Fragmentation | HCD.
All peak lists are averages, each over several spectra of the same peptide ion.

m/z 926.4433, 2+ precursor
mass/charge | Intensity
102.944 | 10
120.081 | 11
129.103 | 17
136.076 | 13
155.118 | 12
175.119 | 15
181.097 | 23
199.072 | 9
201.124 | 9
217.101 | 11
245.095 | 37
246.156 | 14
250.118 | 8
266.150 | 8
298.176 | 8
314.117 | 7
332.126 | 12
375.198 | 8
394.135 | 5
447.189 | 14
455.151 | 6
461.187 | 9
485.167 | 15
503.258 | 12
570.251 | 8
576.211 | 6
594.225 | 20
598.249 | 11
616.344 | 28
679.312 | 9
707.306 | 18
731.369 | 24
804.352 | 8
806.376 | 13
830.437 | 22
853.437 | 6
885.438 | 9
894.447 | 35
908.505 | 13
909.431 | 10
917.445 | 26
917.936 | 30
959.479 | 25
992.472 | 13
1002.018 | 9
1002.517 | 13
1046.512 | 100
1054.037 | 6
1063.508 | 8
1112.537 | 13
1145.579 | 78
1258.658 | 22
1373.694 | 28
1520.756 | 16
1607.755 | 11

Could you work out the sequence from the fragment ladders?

The precursor appears at m/z 926.4433 with charge 2+; its neutral mass is 1850.872 Da.

y-ion series, C-terminus onward, starting at 19.018 (water plus a proton):
y1 175.119: +156.101 = R
y2 246.156: +71.037 = A
y3 375.198: +129.042 = E
y4 503.258: +128.060 = Q
y5 616.344: +113.086 = L/I
y6 731.369: +115.025 = D
y7 830.437: +99.068 = V
y8 959.479: +129.042 = E
y9 1046.512: +87.033 = S
y10 1145.579: +99.067 = V
y11 1258.658: +113.079 = L/I
y12 1373.694: +115.036 = D
y13 1520.756: +147.062 = F
Between the last y ion and the whole peptide (MH+): 331.12 = an unread stretch

Beginning at a proton (1.007), read the b ions from the N-terminus:
b2 245.095: +244.088 = a gap consistent with D + E, or M(+15.99) + P
b3 332.126: +87.031 = S
b5 594.225: +262.099 = a gap consistent with D + F, or M + M
b6 707.306: +113.081 = L/I
b7 806.376: +99.070 = V

Reading, N- to C-terminus: {244.088}SFDLVSEVDLQEAR (unresolved stretches are given as masses). Leu and Ile weigh the same, so both are written L.

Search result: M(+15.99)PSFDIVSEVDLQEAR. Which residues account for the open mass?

244.088 = M(+15.99)P (calculated 244.088)
The peptide's calculated mass is 1850.872 Da.

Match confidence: 99%
Peak identities:
120.08 → imm(F)
175.12 → y1
181.10 → b2-CH4SO
217.10 → a2
245.10 → b2
246.16 → y2
314.12 → b3-H2O
332.13 → b3
375.20 → y3
447.19 → internal-PSFD
461.19 → b4-H2O
503.26 → y4
576.21 → b5-H2O
594.23 → b5
616.34 → y5
679.31 → a6
707.31 → b6
731.37 → y6
806.38 → b7
830.44 → y7
894.45 → precursor-CH4SO 2+
917.45 → precursor-H2O 2+
917.94 → precursor-NH3 2+
959.48 → y8
1046.51 → y9
1145.58 → y10
1258.66 → y11
1373.69 → y12
1520.76 → y13